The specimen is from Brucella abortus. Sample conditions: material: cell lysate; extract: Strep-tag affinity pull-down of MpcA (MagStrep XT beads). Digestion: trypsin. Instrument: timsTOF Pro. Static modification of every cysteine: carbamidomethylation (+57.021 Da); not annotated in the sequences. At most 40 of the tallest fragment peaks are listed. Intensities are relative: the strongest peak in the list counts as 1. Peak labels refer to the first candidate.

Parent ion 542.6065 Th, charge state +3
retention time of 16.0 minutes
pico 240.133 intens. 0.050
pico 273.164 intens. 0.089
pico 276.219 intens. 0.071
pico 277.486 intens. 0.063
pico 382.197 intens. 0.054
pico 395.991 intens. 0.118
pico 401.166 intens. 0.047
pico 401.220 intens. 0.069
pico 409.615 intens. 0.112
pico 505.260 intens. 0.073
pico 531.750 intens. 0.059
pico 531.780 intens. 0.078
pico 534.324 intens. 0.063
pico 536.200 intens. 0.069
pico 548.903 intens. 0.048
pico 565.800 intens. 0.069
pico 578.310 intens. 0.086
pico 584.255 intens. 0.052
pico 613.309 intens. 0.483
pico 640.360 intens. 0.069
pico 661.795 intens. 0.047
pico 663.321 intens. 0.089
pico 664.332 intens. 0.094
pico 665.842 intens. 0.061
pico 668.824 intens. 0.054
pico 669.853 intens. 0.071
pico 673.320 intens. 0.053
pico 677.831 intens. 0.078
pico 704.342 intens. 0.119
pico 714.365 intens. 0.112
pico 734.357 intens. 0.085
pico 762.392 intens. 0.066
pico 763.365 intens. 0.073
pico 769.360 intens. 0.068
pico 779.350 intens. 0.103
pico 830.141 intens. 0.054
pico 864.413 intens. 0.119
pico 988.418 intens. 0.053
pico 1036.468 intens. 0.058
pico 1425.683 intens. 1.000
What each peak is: 505.260 = y4, 531.780 = y10^2+, 613.309 = y11^2+, 663.321 = y6, 668.824 = y12-H2O^2+, 677.831 = y12^2+, 704.342 = y13-H2O^2+, 762.392 = y7, 864.413 = b8, 1425.683 = y13
Leading candidate: SLAEYGDKVSADDKK
Confidence: very high, 99%
Alternative assignments: nothing close
Bonds covered: 7 of 14 | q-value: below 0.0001 | Protein: Chaperone protein DnaK (dnaK, Q57AD7) | Protein positions: 544-558 | Taxon: Brucella abortus | Residues the ladder does not order: S1-L2, G6-K8, S10-A11, D12-K15